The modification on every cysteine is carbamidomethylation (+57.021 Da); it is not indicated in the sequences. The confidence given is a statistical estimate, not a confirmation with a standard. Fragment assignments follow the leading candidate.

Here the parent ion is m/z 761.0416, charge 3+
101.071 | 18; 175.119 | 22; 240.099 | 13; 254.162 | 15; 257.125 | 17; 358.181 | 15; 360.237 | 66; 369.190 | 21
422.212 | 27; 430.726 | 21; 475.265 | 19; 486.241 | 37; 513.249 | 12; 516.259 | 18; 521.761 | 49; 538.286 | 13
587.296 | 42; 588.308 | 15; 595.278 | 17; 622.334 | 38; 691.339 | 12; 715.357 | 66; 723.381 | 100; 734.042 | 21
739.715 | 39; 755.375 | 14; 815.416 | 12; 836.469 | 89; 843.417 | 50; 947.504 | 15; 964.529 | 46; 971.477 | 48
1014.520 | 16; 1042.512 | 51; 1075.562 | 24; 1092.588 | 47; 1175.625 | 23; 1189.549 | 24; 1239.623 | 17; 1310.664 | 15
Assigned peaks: 101.071 [imm. Q], 175.119 [y(1)], 254.162 [b(2)], 257.125 [internal QQ], 358.181 [b(6)²⁺], 360.237 [y(3)], 369.190 [b(3)], 422.212 [b(7)²⁺], 475.265 [y(4)], 486.241 [b(8)²⁺], 513.249 [b(9)-NH3²⁺], 516.259 [b(4)], 521.761 [b(9)²⁺], 538.286 [y(9)-NH3²⁺], 587.296 [b(5)], 595.278 [b(10)²⁺], 622.334 [y(5)], 715.357 [b(6)], 723.381 [y(6)], 739.715 [prec-CH4SO³⁺], 755.375 [prec-NH3³⁺], 815.416 [a(7)], 836.469 [y(7)], 843.417 [b(7)], 947.504 [y(8)-NH3], 964.529 [y(8)], 971.477 [b(8)], 1014.520 [a(9)], 1042.512 [b(9)], 1075.562 [y(9)-NH3], 1092.588 [y(9)], 1175.625 [y(10)-CH4SO], 1189.549 [b(10)], 1239.623 [y(10)], 1310.664 [y(11)]
Suggested sequence: RPDFAQQQAM[Oxidation]QQLTFDGKR
ID confidence: 99%
Alternatives: none
PTMs: oxidation on M10
Calculated mass: 2280.1069 Da
Mass error: -1.7 ppm
Share of listed intensity explained: 93%
Bonds covered: 16 of 18
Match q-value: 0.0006
Taxon: Homo sapiens
Neutral mass: 2280.103 Da
Order not shown by the fragments: R1-P2, G17-K18

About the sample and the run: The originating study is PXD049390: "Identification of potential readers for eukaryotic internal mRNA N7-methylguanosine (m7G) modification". This one is from Homo sapiens. Experimental condition: strain: HepG2; material: cell lysate; extract: biotinylated RNA probe streptavidin pull-down; fraction: gel band 02. Proteolysis: trypsin. Instrument: Orbitrap Fusion Lumos.